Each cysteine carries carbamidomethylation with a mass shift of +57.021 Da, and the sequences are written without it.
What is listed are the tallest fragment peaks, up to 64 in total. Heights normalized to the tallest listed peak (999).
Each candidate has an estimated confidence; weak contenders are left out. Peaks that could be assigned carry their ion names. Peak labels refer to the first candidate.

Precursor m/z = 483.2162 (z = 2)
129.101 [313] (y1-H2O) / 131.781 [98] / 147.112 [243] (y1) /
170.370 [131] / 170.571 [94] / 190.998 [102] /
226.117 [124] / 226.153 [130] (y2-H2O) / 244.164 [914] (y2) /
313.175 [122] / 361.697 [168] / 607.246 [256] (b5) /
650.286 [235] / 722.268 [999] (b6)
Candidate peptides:
#1 RGDYDDPK (confidence 0.90)
Mods: none | Elemental formula: C40H60N12O16 | Precursor error: -7.4 ppm | Bonds covered: 3 of 7 | Source protein: General transcription factor 3C polypeptide 1 (GTF3C1, Q12789) | Residues: 1354-1361 | Taxon: Homo sapiens | Measured neutral mass: 964.418 Da | Residues whose order the peaks leave open: R1-D5

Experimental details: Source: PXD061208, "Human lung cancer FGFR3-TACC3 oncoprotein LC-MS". Material from Homo sapiens was analysed. Experimental condition: strain: A549; material: cell lysate immunoprecipitate; extract: anti-FLAG immunoprecipitation. Proteolysis: trypsin. Peptides were fragmented with HCD and the spectra were recorded on Orbitrap Exploris 480.